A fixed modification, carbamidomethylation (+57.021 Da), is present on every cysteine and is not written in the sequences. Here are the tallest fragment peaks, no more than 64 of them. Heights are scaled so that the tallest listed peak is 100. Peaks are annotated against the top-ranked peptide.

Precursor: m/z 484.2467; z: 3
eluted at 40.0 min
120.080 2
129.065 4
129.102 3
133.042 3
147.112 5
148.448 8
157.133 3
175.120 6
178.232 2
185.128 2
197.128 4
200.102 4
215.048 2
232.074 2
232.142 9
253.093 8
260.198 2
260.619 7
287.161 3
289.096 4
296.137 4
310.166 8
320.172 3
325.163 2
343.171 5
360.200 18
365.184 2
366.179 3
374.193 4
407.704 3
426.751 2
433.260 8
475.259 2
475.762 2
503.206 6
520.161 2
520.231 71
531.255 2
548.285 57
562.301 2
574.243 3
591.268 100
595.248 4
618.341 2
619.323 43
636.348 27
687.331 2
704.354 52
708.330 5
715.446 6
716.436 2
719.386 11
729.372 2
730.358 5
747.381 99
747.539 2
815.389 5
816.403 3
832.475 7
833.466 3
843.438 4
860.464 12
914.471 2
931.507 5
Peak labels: 175.12 y1 +R, 232.14 y2 +G, 360.20 y3 +Q, 520.23 y4 +C, 260.62 y4^2, 591.27 y5 +A, 296.14 y5^2, 704.35 y6 +L, 320.17 b2 +RY, 433.26 b3 +L, 548.29 b4 +D, 619.32 b5 +A, 310.17 b5^2, 747.38 b6 +Q, 374.19 b6^2, 860.46 b7 +L, 931.51 b8 +A, 343.17 y3-NH3, 503.21 y4-NH3, 574.24 y5-NH3, 687.33 y6-NH3, 815.39 y7-NH3, 531.26 b4-NH3, 729.37 b6-H2O, 730.36 b6-NH3, 365.18 b6-H2O^2, 843.44 b7-NH3, 914.47 b8-NH3, 719.39 a6, 832.48 a7, 157.13 LA-CO internal, 185.13 LA internal, 200.10 AQ internal, 232.07 AC internal, 289.10 CQ internal, 133.04 immonium C(cam)
Suggested sequence: RYLDAQLACQGR, probability 99%
Modified residues: only the fixed ones
Chemical formula: C60H99N21O19S
Explained intensity: 83%
Precursor neutral mass: 1449.718 Da
Order taken from the database: R1-Y2

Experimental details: The protease here was trypsin. The peptide ions were fragmented by HCD; the mass spectrometer was Orbitrap Fusion Lumos.